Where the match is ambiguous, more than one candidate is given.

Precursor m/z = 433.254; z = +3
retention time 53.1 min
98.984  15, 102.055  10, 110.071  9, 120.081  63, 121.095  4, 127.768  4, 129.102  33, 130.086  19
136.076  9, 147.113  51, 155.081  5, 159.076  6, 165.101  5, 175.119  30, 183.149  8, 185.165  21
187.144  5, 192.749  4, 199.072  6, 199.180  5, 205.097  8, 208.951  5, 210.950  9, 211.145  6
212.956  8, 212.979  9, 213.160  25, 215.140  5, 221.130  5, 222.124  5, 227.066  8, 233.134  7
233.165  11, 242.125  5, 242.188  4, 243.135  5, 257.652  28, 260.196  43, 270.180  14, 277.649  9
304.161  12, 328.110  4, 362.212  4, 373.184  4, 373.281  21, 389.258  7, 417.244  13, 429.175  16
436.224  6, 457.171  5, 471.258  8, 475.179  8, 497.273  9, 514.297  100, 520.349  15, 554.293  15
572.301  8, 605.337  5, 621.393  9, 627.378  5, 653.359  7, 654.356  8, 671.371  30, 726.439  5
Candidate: KENVTVLPLER
Posterior probability: 99%
Runners-up: none in contention
Theoretical neutral mass: 1296.7402 Da
Matched intensity: 33%
Protein match: Dihydropyrimidine dehydrogenase [NADP(+)] (DPYD, Q28007)
Protein positions: 899-909
Stretches of unproven order: K1-V4
Fragment matches:
- Imm-E, 102.055
- y1+, 175.119
- y4++, 257.652
- b5-H2O++, 277.649
- y2+, 304.161
- y3+, 417.244
- b4+, 471.258
- y4-NH3+, 497.273
- y4+, 514.297
- b5-H2O+, 554.293
- b5+, 572.301
- y5+, 627.378
- b6-H2O+, 653.359
- b6+, 671.371

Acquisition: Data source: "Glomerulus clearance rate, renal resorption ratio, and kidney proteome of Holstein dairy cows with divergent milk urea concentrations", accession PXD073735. Sample organism: Bos taurus. Experimental condition: strain: German Holstein; material: kidney cortex and medulla; medium: total mixed ration, 15% crude protein. The digest was prepared with trypsin. The instrument used was Q Exactive HF.